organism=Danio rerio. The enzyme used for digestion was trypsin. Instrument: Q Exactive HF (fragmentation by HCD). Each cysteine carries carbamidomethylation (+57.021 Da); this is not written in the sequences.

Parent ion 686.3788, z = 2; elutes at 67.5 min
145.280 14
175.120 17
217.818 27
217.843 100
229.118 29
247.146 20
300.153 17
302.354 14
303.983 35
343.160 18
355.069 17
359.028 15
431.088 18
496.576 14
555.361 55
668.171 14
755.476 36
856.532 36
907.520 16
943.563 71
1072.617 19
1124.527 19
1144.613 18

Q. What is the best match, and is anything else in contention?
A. LDAESTSLPLAVR (99%)

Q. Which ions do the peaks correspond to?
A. 175.120 is y1+ | 555.361 is y5+ | 755.476 is y7+ | 856.532 is y8+ | 943.563 is y9+ | 1072.617 is y10+ | 229.118 is b2+ | 300.153 is b3+

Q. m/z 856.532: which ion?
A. Ion: y8+. m/z: 856.532. Corresponds to the last 8 residues (TSLPLAVR), charge 1+.

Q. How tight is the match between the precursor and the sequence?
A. Computed m/z 686.3775, giving +1.8 ppm error.

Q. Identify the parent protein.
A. SEC24 homolog C, COPII coat complex component (sec24c, A0A0R4IAZ9), residues 1163 to 1175.

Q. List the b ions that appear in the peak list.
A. b2 and b3.